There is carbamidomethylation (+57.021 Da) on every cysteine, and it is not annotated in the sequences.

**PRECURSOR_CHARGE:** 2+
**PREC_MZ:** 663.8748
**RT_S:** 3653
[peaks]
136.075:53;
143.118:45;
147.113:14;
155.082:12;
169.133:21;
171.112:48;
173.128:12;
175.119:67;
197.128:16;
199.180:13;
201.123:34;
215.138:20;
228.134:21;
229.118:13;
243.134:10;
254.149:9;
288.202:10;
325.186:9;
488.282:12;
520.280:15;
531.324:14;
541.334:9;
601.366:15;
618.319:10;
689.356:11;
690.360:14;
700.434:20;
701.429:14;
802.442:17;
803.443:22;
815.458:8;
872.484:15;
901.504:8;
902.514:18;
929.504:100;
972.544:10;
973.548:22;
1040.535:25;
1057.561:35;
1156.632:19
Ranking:
  AVVQGGDVIEALR (confidence 99%)
Modified residues: none
Molecular formula: C57H99N17O19
Calculated monoisotopic mass: 1325.7303 Da
Residues the ladder does not order: A1-V2, E10-A11
Fragment matches: {"y9": 929.504, "y1": 175.119, "b2": 171.112, "a2": 143.118, "y10": 1057.561, "y10-NH3": 1040.535, "VQ internal": 228.134, "y6": 700.434, "IE-CO internal": 215.138, "y11": 1156.632, "y5": 601.366, "y8": 872.484, "y10-H2O 2+": 520.280, "y4": 488.282, "IE internal": 243.134, "y2": 288.202, "y7": 815.458}

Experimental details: The peptides result from digestion with trypsin. The measurements were made on Q Exactive.